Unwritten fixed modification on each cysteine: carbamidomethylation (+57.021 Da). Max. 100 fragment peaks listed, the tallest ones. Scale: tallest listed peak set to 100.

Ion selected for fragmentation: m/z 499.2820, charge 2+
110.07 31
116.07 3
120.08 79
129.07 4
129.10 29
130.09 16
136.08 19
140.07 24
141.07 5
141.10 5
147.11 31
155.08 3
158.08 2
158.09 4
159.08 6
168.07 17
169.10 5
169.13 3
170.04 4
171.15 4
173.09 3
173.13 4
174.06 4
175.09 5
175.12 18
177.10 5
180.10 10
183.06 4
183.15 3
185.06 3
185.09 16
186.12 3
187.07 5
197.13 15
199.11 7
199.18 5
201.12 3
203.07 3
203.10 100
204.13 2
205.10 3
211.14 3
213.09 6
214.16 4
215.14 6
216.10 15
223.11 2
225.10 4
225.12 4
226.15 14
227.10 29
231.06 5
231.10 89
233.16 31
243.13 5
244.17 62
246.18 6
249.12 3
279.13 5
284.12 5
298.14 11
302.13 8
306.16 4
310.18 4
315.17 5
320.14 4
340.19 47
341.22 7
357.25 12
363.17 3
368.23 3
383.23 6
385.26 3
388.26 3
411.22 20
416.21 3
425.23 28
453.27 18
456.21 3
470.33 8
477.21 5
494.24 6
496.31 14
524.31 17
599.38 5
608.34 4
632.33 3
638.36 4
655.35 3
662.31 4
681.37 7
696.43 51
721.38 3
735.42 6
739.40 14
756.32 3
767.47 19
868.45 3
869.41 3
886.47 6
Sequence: TEAPELLPK
Probability correct: 0.99
Elemental formula: C45H76N10O15; Theoretical neutral mass: 996.5492 Da; Share of listed intensity explained: 46%; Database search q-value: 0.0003; Residues whose order the peaks leave open: T1-E2
Labelled peaks: {"147.11": "y1", "244.17": "y2", "357.25": "y3", "470.33": "y4", "599.38": "y5", "696.43": "y6", "767.47": "y7", "231.10": "b2", "302.13": "b3", "129.10": "y1-18", "130.09": "y1-17", "226.15": "y2-18", "213.09": "b2-18", "284.12": "b3-18", "203.10": "a2", "298.14": "internal EAP", "340.19": "internal PEL", "411.22": "internal APEL", "453.27": "internal PELL"}

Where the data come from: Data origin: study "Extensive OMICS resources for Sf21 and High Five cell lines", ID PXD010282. Species listed for the study: Spodoptera frugiperda and Trichoplusia ni. Conditions of this sample: strain: Sf21; material: cells; extract: tryptic peptides, high pH reversed-phase prefractionated; method: MaxQuant Andromeda peak list, HCD FTMS. Proteolysis was carried out with trypsin. Fragments with a clear isotope pattern were recalculated as singly charged ions.